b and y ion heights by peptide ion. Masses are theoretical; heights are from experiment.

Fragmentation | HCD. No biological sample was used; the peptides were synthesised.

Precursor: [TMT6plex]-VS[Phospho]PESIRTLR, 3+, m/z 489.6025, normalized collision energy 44
175.119	100	y1
273.180	4	y4(2+)
288.203	16	y2
329.239	38	b1
329.722	9	y5(2+)
373.238	55	y6(2+)
389.251	34	y3
437.759	2	y7(2+)
486.285	46	y8(2+)
496.237	4	b2
545.352	2	y4
745.468	3	y6

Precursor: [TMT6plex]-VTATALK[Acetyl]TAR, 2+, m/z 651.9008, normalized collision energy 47
175.119	100	y1
246.156	18	y2
329.239	47	b1
347.204	12	y3
430.286	53	b2
501.323	41	b3
517.309	13	y4
529.326	9	b8(2+)
602.371	76	b4
630.393	9	y5
673.408	80	b5
701.430	16	y6
786.492	27	b6
873.515	19	y8
974.563	34	y9

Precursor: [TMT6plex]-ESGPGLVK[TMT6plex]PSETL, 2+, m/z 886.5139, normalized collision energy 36
132.102	1	y1
233.150	3	y2
359.213	44	b1
446.245	26	b2
503.266	25	b3
546.277	13	y5
613.879	100	b8(2+)
635.384	1	y10(2+)
657.341	16	b5
662.405	3	b9(2+)
705.922	10	b10(2+)
770.425	66	b6
820.967	12	b12(2+)
869.493	32	b7
903.535	28	y6
1002.603	9	y7
1115.687	2	y8
1172.709	2	y9
1226.751	7	b8
1269.762	6	y10
1326.783	5	y11
1413.815	6	y12

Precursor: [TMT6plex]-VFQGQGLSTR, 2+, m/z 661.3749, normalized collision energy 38
175.119	11	y1
276.167	2	y2
329.239	16	b1
363.199	2	y3
476.307	7	b2
533.304	2	y5
604.366	6	b3
661.363	100	y6
718.384	5	y7
789.446	3	b5
846.467	12	b6
959.551	3	b7
993.511	13	y9
1046.583	2	b8

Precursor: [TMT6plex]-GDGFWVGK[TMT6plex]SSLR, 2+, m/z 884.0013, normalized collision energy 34
175.119	66	y1
287.192	15	b1
288.203	11	y2
375.235	8	y3
402.219	100	b2
459.240	27	b3
462.267	14	y4
488.311	5	y7(2+)
581.351	5	y8(2+)
606.308	55	b4
653.371	8	b8(2+)
683.396	50	y10(2+)
696.887	6	b9(2+)
740.403	11	b10(2+)
740.909	14	y11(2+)
792.388	48	b5
796.945	14	b11(2+)
819.525	10	y5
876.546	52	y6
891.456	29	b6
948.478	9	b7
975.615	25	y7
1161.694	19	y8
1305.736	10	b8
1308.763	8	y9
1365.784	88	y10
1392.768	3	b9
1480.811	12	y11

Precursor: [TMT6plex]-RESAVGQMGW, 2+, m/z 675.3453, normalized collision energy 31
205.097	32	y1
262.119	39	y2
386.271	8	b1
386.729	5	b5(2+)
393.159	17	y3
415.240	7	b6(2+)
479.269	100	b7(2+)
515.314	5	b2
544.790	59	b8(2+)
573.300	76	b9(2+)
673.383	9	b4
677.308	4	y6
772.451	18	b5
829.473	20	b6
957.531	65	b7
1088.572	20	b8
1145.594	29	b9

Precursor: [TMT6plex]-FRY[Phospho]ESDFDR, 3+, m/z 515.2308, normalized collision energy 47
175.119	100	y1
267.173	10	b2(2+)
290.146	10	y2
377.239	17	b1
388.688	3	b3(2+)
437.214	40	y3
453.210	6	b4(2+)
496.726	4	b5(2+)
552.241	8	y4
554.239	20	b6(2+)
639.273	11	y5
768.316	4	y6
1011.346	2	y7
1107.471	1	b6

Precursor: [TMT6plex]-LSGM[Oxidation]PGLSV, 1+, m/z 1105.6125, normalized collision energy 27
343.254	17	b1
430.286	18	b2
472.277	29	y5
487.308	13	b3
619.312	3	y6
634.343	100	b4
731.396	2	b5
763.365	4	y8
788.417	8	b6
901.501	38	b7
988.534	23	b8

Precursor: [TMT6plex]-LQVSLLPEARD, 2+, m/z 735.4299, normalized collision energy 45
290.146	8	y2
343.254	82	b1
361.183	90	y3
471.313	100	b2
500.277	2	y9(2+)
570.381	48	b3
587.278	32	y5
657.413	94	b4
700.362	11	y6
770.497	53	b5
813.446	5	y7
883.581	16	b6
900.479	16	y8
999.547	11	y9
1109.677	2	b8
1127.605	9	y10

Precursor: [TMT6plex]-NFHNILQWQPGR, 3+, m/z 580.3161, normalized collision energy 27
175.119	2	y1
314.674	14	b3(2+)
329.193	19	y3
371.695	100	b4(2+)
386.198	1	y6(2+)
428.237	66	b5(2+)
457.252	10	y4
484.779	23	b6(2+)
491.282	6	b2
548.809	24	b7(2+)
556.304	2	y9(2+)
628.340	9	b3
641.848	5	b8(2+)
643.331	25	y5
705.878	5	b9(2+)
742.383	3	b4
771.390	25	y6
855.467	2	b5
884.474	23	y7
968.552	2	b6
997.558	5	y8
1111.601	2	y9

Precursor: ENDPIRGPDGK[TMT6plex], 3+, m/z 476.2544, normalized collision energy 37
323.192	3	y4(2+)
351.703	2	y5(2+)
376.276	10	y1
429.753	30	y6(2+)
433.297	39	y2
486.295	29	y7(2+)
534.822	100	y8(2+)
548.324	14	y3
592.335	8	y9(2+)
645.377	5	y4
649.357	2	y10(2+)
702.398	12	y5

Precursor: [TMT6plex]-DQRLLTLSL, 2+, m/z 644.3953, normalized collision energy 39
132.102	19	y1
219.134	47	y2
332.218	3	y3
345.197	100	b1
371.724	13	b4(2+)
428.266	19	b5(2+)
473.256	9	b2
478.790	47	b6(2+)
535.332	30	b7(2+)
578.848	29	b8(2+)
629.357	6	b3
742.441	1	b4
815.535	2	y7
855.525	2	b5
943.594	47	y8
956.573	5	b6
1069.657	1	b7

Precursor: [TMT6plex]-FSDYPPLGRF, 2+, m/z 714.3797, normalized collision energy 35
166.086	2	y1
322.187	2	y2
377.239	14	b1
379.209	4	y3
464.271	6	b2
579.298	100	b3
589.346	4	y5
631.840	10	b9(2+)
686.398	22	y6
742.361	46	b4
839.414	4	b5
849.462	57	y7
964.489	2	y8
1049.551	3	b7
1051.521	8	y9
1106.572	2	b8